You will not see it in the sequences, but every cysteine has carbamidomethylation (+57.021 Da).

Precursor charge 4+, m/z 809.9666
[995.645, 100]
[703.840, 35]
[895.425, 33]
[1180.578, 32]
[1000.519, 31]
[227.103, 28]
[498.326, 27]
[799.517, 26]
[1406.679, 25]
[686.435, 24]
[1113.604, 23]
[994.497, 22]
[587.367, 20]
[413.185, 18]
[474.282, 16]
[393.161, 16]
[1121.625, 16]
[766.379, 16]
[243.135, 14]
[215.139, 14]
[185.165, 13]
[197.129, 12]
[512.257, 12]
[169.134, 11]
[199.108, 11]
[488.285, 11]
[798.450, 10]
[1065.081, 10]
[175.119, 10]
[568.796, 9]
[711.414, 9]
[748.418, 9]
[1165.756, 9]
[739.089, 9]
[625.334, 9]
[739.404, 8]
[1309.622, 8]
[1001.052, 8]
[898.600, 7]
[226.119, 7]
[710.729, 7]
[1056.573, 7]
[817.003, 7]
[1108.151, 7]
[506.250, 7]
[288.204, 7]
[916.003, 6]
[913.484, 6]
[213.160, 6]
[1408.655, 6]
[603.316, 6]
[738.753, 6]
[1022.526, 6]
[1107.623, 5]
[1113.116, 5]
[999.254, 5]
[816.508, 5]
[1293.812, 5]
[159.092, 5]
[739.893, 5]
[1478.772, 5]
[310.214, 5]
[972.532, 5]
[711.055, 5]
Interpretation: IEASKNELHNLLDKPQLQGIPVLVLGNKR
Reliability: secure
Molecular formula: C144H246N42O42; Calculated mass: 3235.8405 Da; Share of listed intensity explained: 46%; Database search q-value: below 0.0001; Protein: ADP-ribosylation factor-like protein 8A (ARL8A, Q96BM9); Protein positions: 104-132; Order not shown by the fragments: I1-E2, A3-H9, L12-D13, P15-Q16, G26-K28
Fragment annotation: 169.13 (PV-CO internal); 175.12 (y1+); 197.13 (PV internal); 215.14 (a2+); 226.12 (PQ internal); 243.14 (b2+); 474.28 (y4+); 498.33 (y9++); 568.80 (b10++); 587.37 (y5+); 625.33 (b11++); 686.44 (y6+); 739.40 (b13++); 799.52 (y7+); 816.51 (y15++); 817.00 (y15++ iso1); 898.60 (y8+); 916.00 (b16++); 972.53 (b17++); 995.65 (y9+); 1022.53 (b9+); 1056.57 (b19-NH3++); 1065.08 (b19++); 1113.12 (b20-NH3++); 1121.63 (b20++); 1165.76 (y11+); 1293.81 (y12+)
Likely also present: IVPEWVEYDAEIR (2+, m/z 809.91): 213.16 (b2+); 288.20 (y2+); 310.21 (b3+); 488.29 (y4+); 603.32 (y5+); 766.38 (y6+); 895.43 (y7+); 994.50 (y8+); 1180.58 (y9+); 1309.62 (y10+); 1406.68 (y11+)

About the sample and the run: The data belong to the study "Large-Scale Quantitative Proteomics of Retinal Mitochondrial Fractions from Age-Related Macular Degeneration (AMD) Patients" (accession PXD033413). This one is from Homo sapiens. Experimental condition: material: retinal pigment epithelium, organelle-enriched fraction; clinical group: early AMD (Minnesota Grading System stage 2). The protease here was trypsin. Acquired on Orbitrap Fusion Lumos.